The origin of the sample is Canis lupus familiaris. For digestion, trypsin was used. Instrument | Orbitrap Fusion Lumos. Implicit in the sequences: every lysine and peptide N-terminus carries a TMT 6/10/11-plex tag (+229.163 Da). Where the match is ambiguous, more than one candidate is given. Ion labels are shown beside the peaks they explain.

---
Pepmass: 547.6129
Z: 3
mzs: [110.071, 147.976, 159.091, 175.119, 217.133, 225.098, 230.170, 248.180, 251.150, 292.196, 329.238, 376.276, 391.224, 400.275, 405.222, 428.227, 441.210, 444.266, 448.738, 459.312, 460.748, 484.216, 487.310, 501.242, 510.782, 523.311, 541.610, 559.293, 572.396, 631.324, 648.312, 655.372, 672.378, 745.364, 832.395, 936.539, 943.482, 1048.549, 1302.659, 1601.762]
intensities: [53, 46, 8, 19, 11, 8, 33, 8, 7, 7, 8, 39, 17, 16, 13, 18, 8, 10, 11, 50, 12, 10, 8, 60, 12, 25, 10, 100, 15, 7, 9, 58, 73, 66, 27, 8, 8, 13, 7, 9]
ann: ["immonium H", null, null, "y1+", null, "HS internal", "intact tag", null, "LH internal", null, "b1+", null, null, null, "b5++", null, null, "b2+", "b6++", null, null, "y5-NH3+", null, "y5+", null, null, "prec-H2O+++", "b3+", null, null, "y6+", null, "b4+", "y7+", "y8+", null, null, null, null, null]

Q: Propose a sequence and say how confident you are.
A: VDDLHSPFPGGDR (confident, 99%)

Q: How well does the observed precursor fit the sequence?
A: The m/z calculates to 547.6125, so the error is +0.7 ppm.

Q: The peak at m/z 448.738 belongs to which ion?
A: The ion b6++ accounts for m/z 448.738: the first 6 residues (VDDLHS), charge 2+.

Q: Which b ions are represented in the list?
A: b1, b2, b3, b4, b5 and b6.